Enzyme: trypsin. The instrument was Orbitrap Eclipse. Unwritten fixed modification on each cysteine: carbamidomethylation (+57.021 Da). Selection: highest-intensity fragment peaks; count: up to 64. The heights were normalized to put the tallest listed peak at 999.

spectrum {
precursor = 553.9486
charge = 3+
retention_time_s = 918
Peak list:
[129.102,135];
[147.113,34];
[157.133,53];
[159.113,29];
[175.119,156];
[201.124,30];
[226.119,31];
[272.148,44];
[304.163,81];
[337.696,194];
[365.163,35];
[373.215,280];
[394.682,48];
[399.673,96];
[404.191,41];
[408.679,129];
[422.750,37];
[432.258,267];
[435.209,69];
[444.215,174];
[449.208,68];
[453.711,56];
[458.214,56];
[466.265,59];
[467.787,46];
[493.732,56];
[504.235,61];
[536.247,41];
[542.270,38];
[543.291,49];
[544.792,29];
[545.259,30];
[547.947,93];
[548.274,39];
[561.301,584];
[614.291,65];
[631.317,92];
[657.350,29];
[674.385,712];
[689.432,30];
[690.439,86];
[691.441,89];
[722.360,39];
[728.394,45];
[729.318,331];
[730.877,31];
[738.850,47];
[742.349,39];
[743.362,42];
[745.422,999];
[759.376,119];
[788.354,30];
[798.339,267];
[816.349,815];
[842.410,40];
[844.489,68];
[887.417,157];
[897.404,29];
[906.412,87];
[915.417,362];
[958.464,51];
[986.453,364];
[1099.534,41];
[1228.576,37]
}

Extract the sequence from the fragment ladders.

Precursor: m/z 553.9486; charge: 3+; neutral mass: 1658.824 Da.

y ladder as read from the C-terminus, with water plus a proton (19.018) as the base:
y1 175.119: +156.101 = R
y2 304.163: +129.044 = E
y3 432.258: +128.095 = K
y4 561.301: +129.043 = E
y5 674.385: +113.084 = L/I
y6 745.422: +71.037 = A
y7 844.489: +99.067 = V
Subtract the last y ion from the whole peptide (MH+): 815.34 = a stretch that the mass alone does not identify

b series | from N-terminus | start H+ (1.007):
b? 614.291: +613.284 = a stretch that the mass alone does not identify
b? 729.318: +115.027 = D
b? 816.349: +87.031 = S
b? 915.417: +99.068 = V
b? 986.453: +71.036 = A
b? 1099.534: +113.081 = L/I
b? 1228.576: +129.042 = E
Step from the final b ion to the whole peptide (MH+ - H2O): 413.24 = a stretch that the mass alone does not identify

So far the sequence reads <gap 613.284>DSVALEKER, with masses in place of the unread parts. Any L could be I.

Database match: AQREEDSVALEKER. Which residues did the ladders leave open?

613.284: AQREE, 613.282 by calculation
Calculated mass 1658.822 Da; observed 1658.824 Da.

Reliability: 99%
Peak assignments:
m/z 175.119: y1
m/z 304.163: y2
m/z 432.258: y3
m/z 561.301: y4
m/z 674.385: y5
m/z 337.696: y5^2
m/z 745.422: y6
m/z 373.215: y6^2
m/z 844.489: y7
m/z 422.750: y7^2
m/z 466.265: y8^2
m/z 730.877: y12^2
m/z 614.291: b5
m/z 729.318: b6
m/z 365.163: b6^2
m/z 816.349: b7
m/z 408.679: b7^2
m/z 915.417: b8
m/z 458.214: b8^2
m/z 986.453: b9
m/z 493.732: b9^2
m/z 1099.534: b10
m/z 1228.576: b11
m/z 743.362: b13^2
m/z 543.291: y4-H2O
m/z 272.148: y4-H2O^2
m/z 728.394: y6-NH3
m/z 722.360: y12-NH3^2
m/z 798.339: b7-H2O
m/z 399.673: b7-H2O^2
m/z 897.404: b8-H2O
m/z 449.208: b8-H2O^2
m/z 788.354: a7
m/z 958.464: a9
m/z 547.947: p-H2O^3
m/z 548.274: p-NH3^3